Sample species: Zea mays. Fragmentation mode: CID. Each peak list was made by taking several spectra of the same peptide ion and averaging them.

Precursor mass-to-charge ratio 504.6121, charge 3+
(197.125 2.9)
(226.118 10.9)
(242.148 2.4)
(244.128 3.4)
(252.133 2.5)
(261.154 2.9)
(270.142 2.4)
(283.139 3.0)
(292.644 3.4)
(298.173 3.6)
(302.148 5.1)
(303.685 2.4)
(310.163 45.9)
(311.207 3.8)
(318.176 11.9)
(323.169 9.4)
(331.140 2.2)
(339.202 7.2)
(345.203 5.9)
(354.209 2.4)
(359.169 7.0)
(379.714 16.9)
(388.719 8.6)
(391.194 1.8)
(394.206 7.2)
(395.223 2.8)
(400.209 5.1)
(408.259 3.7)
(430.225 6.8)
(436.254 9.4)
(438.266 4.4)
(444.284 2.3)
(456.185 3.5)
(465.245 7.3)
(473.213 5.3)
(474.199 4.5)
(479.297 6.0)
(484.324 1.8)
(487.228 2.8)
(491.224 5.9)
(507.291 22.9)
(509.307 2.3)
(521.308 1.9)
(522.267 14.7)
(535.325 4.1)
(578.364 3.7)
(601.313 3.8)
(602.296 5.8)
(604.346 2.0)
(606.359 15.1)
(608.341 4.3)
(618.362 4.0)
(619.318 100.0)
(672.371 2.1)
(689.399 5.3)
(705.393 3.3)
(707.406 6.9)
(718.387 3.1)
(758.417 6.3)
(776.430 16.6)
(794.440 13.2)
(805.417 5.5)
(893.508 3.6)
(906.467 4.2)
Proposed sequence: APPGALVTSVPGFGNK (confidence 99%)
Modified residues: none; Calculated monoisotopic mass: 1510.8144 Da; Backbone bonds with an ion: 12 of 15
Fragment annotation:
197.125 → VP internal
226.118 → PGA internal
242.148 → GAL internal
244.128 → y2-NH3+
252.133 → PPG internal
261.154 → y2+
302.148 → PGF internal
310.163 → y6++
318.176 → y3+
323.169 → b4+
339.202 → PGAL internal
359.169 → PGFG internal
394.206 → b5+
436.254 → PPGAL internal
438.266 → PGALV internal
465.245 → y4+
473.213 → PGFGN internal
479.297 → a6+
507.291 → b6+
522.267 → y5+
535.325 → PPGALV internal
578.364 → a7+
602.296 → y6-NH3+
606.359 → b7+
619.318 → y6+
672.371 → y14++
689.399 → b8-H2O+
707.406 → b8+
718.387 → y7+
776.430 → b9-H2O+
794.440 → b9+
805.417 → y8+
893.508 → b10+
906.467 → y9+